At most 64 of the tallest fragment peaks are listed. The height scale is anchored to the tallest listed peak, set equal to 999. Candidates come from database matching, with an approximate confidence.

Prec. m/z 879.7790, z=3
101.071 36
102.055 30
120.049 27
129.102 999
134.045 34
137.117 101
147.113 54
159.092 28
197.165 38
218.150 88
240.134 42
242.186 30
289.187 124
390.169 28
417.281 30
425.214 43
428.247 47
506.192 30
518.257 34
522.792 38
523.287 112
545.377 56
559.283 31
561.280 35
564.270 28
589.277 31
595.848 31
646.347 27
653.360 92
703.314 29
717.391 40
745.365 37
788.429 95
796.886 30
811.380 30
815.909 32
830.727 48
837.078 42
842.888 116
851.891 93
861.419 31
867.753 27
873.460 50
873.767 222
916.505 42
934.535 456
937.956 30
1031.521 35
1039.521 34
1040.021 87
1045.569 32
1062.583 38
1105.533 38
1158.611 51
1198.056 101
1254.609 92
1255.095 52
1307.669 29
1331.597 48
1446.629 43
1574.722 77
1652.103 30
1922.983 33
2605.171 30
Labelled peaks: 147.113: y1 +K | 218.150: y2 +A | 289.187: y3 +A | 417.281: y4 +K | 545.377: y5 +K | 934.535: y8 +PYE | 1062.583: y9 +Q | 595.848: y10(2+) +K | 653.360: y11(2+) +D | 1039.521: y18(2+) | 1198.056: y21(2+) +GEM | 1254.609: y22(2+) +L | 242.186: b2 +KL | 428.247: b4 +GE | 559.283: b5 +M | 745.365: b6 +W | 1331.597: b12 | 1446.629: b13 +D | 1574.722: b14 +K | 851.891: b15(2+) +Q | 129.102: y1-H2O | 1045.569: y9-NH3 | 522.792: y9-H2O(2+) | 523.287: y9-NH3(2+) | 937.956: y17-NH3(2+) | 564.270: b10-H2O(2+) | 842.888: b15-H2O(2+) | 873.767: prec-NH3(3+) | 518.257: internal-PYEK | 717.391: internal-PYEKKA | 101.071: Imm-Q | 102.055: Imm-E | 159.092: Imm-W | 1040.021: y18(2+) iso1
ID: KLGEMWNNTAADDKQPYEKKAAK selected as M+1 (confidence 90%)
Modifications: none
Bond coverage: 14 of 22
Protein's organism: Homo sapiens

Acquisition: Sample from Homo sapiens. Experimental condition: strain: MCF-7; material: cell lysate; method: SILAC, Q Exactive; silac pair: MCF-7 vs MCF-7 control. Enzyme: trypsin. Note that fragmentation was by HCD.